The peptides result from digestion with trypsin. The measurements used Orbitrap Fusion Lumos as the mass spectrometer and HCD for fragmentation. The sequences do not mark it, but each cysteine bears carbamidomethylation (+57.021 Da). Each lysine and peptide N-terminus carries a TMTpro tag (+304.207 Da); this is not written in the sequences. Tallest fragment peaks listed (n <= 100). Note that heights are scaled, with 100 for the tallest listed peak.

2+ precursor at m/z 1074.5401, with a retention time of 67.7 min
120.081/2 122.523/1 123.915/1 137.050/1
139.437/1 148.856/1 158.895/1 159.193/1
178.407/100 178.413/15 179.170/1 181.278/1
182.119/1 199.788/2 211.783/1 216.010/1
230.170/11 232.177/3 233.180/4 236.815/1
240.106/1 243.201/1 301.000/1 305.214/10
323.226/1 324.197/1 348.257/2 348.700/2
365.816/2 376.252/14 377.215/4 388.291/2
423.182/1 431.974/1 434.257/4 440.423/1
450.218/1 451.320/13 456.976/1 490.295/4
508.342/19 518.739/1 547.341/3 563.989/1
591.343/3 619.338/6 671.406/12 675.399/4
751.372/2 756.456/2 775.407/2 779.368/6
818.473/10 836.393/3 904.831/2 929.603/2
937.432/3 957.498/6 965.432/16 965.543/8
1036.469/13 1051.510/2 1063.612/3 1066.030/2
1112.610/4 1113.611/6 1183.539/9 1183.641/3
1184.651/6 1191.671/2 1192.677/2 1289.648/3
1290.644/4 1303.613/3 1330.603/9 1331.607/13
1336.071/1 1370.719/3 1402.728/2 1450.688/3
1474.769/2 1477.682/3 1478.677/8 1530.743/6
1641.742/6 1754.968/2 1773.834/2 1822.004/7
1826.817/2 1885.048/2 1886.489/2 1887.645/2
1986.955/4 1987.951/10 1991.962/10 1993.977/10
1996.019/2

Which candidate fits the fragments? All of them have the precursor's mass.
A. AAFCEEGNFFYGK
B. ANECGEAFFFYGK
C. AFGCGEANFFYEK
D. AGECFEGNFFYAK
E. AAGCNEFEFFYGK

Result: B, ANECGEAFFFYGK. How many b and y ions match? 9 for A, 17 for B, 2 for C, 2 for D and 10 for E.

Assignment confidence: confident, 99%
Matched peaks: y1 (451.320) | y2 (508.342) | y3 (671.406) | y4 (818.473) | y5 (965.543) | y6 (1112.610) | y7 (1183.641) | b1 (376.252) | b2 (490.295) | b3 (619.338) | b4 (779.368) | b5 (836.393) | b6 (965.432) | b7 (1036.469) | b8 (1183.539) | b9 (1330.603) | b10 (1477.682) | a1 (348.257) | a3 (591.343) | a4 (751.372) | a6 (937.432) | precursor-NH3²⁺ (1066.030) | Imm-F (120.081) | whole tag (305.214) | b9 13C (1331.607)